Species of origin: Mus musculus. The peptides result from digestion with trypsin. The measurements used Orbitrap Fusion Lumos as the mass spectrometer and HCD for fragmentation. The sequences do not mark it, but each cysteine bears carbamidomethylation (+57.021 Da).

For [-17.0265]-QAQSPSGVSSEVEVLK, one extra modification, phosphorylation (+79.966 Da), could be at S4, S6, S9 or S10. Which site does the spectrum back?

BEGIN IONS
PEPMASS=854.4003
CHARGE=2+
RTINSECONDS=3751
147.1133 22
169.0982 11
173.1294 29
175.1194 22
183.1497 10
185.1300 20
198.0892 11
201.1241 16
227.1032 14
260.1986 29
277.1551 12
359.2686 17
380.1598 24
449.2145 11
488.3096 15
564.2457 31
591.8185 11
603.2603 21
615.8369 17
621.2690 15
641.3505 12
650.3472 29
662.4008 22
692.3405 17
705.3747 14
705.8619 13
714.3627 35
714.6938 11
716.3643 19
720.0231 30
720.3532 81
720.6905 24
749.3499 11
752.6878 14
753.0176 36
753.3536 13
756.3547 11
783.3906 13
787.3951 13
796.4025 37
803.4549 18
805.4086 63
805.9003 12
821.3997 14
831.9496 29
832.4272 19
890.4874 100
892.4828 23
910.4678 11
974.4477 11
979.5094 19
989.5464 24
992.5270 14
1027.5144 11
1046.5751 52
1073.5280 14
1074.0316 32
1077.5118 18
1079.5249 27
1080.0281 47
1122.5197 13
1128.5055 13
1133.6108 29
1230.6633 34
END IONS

Placement on S4 fits y12++ at 615.8369, y11 at 1133.6108 and y12 at 1230.6633; placement on S6 does not. S4, not S9, is consistent with y8 at 890.4874, y10 at 1046.5751 and y12 at 1230.6633. Judged by y8 at 890.4874, y10 at 1046.5751 and y12 at 1230.6633, the fit is to S4 and not to S10. So it is S4: [-17.0265]-QAQS[+79.9663]PSGVSSEVEVLK.

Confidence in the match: 0.99
Assignments: 147.11 = y1, 260.20 = y2, 359.27 = y3, 380.16 = b4-H3PO4, 488.31 = y4, 564.25 = b6-H3PO4, 615.84 = y12++, 621.27 = b7-H3PO4, 650.35 = y13-H3PO4++, 803.45 = y7, 805.41 = precursor-H3PO4++, 890.49 = y8, 989.55 = y9, 1046.58 = y10, 1122.52 = b12-H3PO4, 1133.61 = y11, 1230.66 = y12